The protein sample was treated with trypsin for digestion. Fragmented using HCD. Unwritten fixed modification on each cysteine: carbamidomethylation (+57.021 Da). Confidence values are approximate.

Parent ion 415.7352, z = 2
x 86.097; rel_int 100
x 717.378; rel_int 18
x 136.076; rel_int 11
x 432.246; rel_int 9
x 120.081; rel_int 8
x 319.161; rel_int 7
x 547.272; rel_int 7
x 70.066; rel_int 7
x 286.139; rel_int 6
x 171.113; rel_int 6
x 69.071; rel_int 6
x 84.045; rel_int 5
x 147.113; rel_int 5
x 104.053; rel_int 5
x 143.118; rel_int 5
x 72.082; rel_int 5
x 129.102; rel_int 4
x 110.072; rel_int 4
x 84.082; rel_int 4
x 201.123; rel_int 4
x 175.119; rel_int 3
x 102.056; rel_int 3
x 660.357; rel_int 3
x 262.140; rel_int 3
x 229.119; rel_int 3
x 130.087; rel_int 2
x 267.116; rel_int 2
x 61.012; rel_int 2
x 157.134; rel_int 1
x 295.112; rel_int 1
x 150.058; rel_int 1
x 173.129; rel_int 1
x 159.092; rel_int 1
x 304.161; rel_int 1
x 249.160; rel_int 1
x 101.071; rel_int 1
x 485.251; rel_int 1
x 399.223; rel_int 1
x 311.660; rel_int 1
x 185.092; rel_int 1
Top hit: IGIDLGDK
Chance of being right: 0.99
Matched intensity: 72%
Bonds covered: 7 of 7
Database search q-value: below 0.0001
Residues the ladder does not order: none
Peak annotations: 84.082 is Imm-K-17, 86.097 is Imm-L/I, 129.102 is y(1)-18, 130.087 is y(1)-17, 143.118 is a(2), 147.113 is y(1), 171.113 is b(2), 201.123 is internal ID-28, 229.119 is internal ID, 262.140 is y(2), 286.139 is internal GID, 319.161 is y(3), 399.223 is b(4), 432.246 is y(4), 547.272 is y(5), 660.357 is y(6), 717.378 is y(7)